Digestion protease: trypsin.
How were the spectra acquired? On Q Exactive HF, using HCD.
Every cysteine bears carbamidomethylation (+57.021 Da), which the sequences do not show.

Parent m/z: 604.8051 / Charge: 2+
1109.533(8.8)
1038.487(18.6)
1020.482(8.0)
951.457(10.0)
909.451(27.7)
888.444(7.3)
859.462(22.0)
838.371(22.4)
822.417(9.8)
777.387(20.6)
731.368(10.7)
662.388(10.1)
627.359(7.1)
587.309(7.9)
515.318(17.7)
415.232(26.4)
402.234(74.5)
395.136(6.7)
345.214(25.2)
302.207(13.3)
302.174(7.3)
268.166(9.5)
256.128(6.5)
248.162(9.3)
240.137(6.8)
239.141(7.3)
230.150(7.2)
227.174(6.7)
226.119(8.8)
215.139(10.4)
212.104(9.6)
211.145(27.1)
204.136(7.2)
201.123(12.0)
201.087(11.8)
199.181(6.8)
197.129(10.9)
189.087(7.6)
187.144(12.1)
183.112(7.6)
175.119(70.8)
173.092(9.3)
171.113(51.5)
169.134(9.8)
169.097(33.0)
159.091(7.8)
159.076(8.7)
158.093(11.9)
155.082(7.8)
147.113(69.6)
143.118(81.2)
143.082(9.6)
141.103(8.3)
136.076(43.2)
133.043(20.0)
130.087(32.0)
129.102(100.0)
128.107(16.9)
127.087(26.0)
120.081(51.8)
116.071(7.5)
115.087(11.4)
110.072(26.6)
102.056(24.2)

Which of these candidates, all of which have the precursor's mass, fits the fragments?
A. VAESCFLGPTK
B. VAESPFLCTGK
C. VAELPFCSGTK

Choice A, VAESCFLGPTK. A count of matched b and y ions gives 11 for A, 7 for B and 6 for C.

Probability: 0.99
Labelled peaks: 102.06 -> imm. E, 120.08 -> imm. F, 129.10 -> y1-18, 130.09 -> y1-17, 133.04 -> imm. C(cam), 143.12 -> a2, 147.11 -> y1, 171.11 -> b2, 230.15 -> y2-18, 248.16 -> y2, 256.13 -> internal GPT, 268.17 -> internal LGP, 345.21 -> y3, 395.14 -> internal SCF, 402.23 -> y4, 415.23 -> internal FLGP, 515.32 -> y5, 662.39 -> y6, 822.42 -> y7, 909.45 -> y8, 1020.48 -> y9-18, 1038.49 -> y9, 1109.53 -> y10